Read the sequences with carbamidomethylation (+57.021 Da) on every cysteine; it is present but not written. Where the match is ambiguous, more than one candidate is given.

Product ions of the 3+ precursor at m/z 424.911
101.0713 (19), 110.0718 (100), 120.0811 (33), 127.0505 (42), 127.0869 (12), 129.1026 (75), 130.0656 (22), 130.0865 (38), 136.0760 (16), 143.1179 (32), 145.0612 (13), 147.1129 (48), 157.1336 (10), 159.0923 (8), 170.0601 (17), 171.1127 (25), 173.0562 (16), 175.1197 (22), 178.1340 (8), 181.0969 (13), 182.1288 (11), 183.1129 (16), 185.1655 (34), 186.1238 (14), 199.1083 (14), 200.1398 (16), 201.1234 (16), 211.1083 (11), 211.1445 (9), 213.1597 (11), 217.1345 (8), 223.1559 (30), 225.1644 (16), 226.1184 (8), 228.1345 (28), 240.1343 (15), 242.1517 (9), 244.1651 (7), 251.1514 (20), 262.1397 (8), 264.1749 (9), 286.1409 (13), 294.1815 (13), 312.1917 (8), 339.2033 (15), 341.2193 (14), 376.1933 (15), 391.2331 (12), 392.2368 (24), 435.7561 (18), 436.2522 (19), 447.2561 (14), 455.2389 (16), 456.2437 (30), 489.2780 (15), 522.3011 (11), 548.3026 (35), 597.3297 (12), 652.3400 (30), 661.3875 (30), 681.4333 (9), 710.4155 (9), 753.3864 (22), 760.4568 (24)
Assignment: GDLVQVITGKDK
Est. probability: 0.99
Intensity explained: 32%
Cleavages seen: 8 of 11
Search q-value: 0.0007
Protein match: Large ribosomal subunit protein uL24 (rplX, A0ABY6IDG6)
Residues: 6-17
Species: Streptomyces peucetius
Fragment matches: 101.0713 = immonium Q, 129.1026 = y1-H2O, 130.0865 = y1-NH3, 145.0612 = a2, 147.1129 = y1, 173.0562 = b2, 262.1397 = y2, 286.1409 = b3, 341.2193 = internal LVQ, 435.7561 = y8-H2O^2+, 436.2522 = y8-NH3^2+, 447.2561 = y4, 456.2437 = internal DLVQ, 548.3026 = y5, 661.3875 = y6, 760.4568 = y7

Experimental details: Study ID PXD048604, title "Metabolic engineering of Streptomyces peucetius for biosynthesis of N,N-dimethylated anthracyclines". The sample was taken from Streptomyces peucetius subsp. caesius. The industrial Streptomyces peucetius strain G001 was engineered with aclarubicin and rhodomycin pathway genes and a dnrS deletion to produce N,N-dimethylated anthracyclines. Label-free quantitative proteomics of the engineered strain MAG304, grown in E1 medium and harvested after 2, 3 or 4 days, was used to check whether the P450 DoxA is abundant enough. The proteins underwent trypsin digestion. Instrument: Q Exactive HF (fragmentation by HCD).